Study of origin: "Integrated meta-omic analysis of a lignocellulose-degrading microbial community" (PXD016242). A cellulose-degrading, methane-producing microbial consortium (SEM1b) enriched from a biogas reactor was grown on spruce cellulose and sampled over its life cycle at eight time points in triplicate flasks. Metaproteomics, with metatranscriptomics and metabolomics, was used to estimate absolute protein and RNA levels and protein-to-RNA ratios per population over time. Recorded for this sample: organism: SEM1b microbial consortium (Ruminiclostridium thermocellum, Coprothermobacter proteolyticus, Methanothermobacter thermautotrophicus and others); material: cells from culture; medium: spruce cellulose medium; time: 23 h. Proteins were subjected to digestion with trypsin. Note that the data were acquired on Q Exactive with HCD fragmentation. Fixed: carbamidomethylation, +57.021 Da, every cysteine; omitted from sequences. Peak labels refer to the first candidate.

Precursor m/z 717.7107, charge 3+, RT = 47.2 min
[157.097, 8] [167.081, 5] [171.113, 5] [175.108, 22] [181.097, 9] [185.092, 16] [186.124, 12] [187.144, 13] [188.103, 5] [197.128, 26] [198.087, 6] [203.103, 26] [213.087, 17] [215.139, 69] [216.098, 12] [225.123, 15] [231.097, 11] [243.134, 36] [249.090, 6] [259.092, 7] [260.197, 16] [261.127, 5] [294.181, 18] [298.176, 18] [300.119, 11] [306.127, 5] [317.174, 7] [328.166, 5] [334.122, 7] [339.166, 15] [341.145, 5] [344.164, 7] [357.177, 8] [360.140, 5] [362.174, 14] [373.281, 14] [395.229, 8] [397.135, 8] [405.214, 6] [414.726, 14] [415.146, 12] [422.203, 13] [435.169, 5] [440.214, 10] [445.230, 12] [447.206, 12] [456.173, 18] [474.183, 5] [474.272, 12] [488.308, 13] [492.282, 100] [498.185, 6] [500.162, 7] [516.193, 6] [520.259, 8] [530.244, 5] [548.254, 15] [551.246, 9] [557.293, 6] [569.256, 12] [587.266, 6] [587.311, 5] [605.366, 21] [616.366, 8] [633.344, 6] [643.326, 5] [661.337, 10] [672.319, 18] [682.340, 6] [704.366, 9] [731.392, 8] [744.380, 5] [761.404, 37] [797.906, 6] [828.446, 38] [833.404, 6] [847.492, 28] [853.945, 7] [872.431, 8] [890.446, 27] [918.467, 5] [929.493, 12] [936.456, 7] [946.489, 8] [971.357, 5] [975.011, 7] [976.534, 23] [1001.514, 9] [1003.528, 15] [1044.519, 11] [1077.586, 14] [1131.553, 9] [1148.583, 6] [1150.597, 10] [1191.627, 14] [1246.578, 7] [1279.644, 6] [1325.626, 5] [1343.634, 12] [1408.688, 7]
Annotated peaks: y2 +LK at 260.197, y3 +L at 373.281, y3++ at 187.144, y4 +D at 488.308, y7 +GTD at 761.404, y8 +E at 890.446, y9 +L at 1003.528, y10 +F at 1150.597, y11 +E at 1279.644, y12 +E at 1408.688, y15++ +IGK at 853.945, y16++ +E at 918.467, y17++ +I at 975.011, b2 +TT at 203.103, b4 +IE at 445.230, b9 at 1001.514, b10 +F at 1148.583, y7-NH3 at 744.380, y8-H2O at 872.431, b2-H2O at 185.092, b3-H2O at 298.176, b10-NH3 at 1131.553, a2 at 175.108
What it could be:
1. TTIEIGKEEFLEGTDDLLK (near certain, 99%)
PTMs: none
Matched intensity: 24%
Backbone bonds with an ion: 12 of 18
From protein: Trigger factor (tig, B5Y8Q5)
Position in protein: 182-200
Organism: Coprothermobacter proteolyticus
Neutral mass: 2150.110 Da
Order not fixed by the main ion series: I5-K7, G13-D15, L18-K19